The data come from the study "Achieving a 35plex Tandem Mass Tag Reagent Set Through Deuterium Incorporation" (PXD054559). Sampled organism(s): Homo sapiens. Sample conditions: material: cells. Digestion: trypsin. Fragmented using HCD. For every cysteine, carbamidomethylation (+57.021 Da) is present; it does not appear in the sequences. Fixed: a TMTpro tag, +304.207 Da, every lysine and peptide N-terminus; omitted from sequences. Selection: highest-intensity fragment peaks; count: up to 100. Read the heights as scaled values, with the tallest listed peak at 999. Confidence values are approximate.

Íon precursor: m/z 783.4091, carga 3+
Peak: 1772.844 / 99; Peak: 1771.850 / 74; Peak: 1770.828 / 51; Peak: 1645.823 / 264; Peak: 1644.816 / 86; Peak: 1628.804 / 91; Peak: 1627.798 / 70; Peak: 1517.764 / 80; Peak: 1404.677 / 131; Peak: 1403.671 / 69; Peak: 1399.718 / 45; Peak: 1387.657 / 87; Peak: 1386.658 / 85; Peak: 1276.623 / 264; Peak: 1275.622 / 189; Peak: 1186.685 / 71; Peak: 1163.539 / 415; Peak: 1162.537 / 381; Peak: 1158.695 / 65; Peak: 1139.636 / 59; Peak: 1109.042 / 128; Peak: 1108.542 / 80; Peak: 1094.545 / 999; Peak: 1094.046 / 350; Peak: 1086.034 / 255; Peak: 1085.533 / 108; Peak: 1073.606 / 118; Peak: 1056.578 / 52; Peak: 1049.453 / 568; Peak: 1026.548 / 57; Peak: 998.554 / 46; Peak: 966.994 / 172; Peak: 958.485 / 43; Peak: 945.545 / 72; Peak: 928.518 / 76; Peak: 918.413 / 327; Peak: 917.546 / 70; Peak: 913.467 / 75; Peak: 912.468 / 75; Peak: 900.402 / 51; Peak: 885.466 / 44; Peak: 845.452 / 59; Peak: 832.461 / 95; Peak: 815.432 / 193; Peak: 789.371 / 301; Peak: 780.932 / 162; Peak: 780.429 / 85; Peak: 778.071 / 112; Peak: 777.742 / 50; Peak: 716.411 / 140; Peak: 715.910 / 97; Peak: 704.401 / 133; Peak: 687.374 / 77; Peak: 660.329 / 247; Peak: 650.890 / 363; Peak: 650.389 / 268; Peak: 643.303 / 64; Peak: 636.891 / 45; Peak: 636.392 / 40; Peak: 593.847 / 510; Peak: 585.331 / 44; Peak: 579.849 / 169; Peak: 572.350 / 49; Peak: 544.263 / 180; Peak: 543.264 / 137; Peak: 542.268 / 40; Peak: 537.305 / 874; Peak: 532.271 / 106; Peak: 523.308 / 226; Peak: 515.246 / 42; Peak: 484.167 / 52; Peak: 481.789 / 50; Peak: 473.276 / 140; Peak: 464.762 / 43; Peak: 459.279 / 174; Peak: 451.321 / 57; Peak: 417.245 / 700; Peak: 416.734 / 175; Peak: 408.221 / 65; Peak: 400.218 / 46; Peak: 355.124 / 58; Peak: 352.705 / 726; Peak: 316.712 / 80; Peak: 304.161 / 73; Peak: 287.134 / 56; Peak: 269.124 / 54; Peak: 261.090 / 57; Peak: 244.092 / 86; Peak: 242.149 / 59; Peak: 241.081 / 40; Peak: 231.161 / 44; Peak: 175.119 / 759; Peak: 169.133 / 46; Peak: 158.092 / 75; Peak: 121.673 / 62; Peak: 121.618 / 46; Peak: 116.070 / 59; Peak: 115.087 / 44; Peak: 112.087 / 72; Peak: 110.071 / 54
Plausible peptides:
1. RQDQLQLLMEEQDLER (confidence 0.99)
Formula: C92[13C]7H167N27[15N]2O34S; Monoisotopic mass: 2347.2126 Da; Precursor mass error: -3.1 ppm; Intensity explained: 66%; Backbone bonds with an ion: 14 of 15; From protein: EH domain-binding protein 1-like protein 1 (EHBP1L1, Q8N3D4); Species: Homo sapiens; Precursor neutral mass: 2347.205 Da; Order not shown by the fragments: Q2-D3
Labelled peaks: 175.12 = y1+, 304.16 = y2+, 417.25 = y3+, 532.27 = y4+, 660.33 = y5+, 789.37 = y6+, 918.41 = y7+, 1049.45 = y8+, 1162.54 = y9+, 1275.62 = y10+, 1403.67 = y11+, 1644.82 = y13+, 231.16 = b1++, 704.40 = b3+, 352.71 = b3++, 832.46 = b4+, 416.73 = b4++, 945.55 = b5+, 473.28 = b5++, 1073.61 = b6+, 537.31 = b6++, 1186.69 = b7+, 593.85 = b7++, 650.39 = b8++, 715.91 = b9++, 780.43 = b10++, 158.09 = y1-NH3+, 287.13 = y2-NH3+, 400.22 = y3-NH3+, 515.25 = y4-NH3+, 643.30 = y5-NH3+, 900.40 = y7-H2O+, 1386.66 = y11-NH3+, 1627.80 = y13-NH3+, 572.35 = b2-NH3+, 687.37 = b3-NH3+, 815.43 = b4-NH3+, 408.22 = b4-NH3++, 928.52 = b5-NH3+, 464.76 = b5-NH3++, 1056.58 = b6-NH3+, 585.33 = b7-NH3++, 917.55 = a5+, 1158.70 = a7+, 777.74 = precursor-NH3+++, 242.15 = internal QL, 244.09 = internal QD, 261.09 = internal ME, 112.09 = immonium R-NH3, 650.89 = b8++ M+1, 716.41 = b9++ M+1, 778.07 = precursor-NH3+++ M+1, 1163.54 = y9+ M+1, 1276.62 = y10+ M+1, 1387.66 = y11-NH3+ M+1, 1628.80 = y13-NH3+ M+1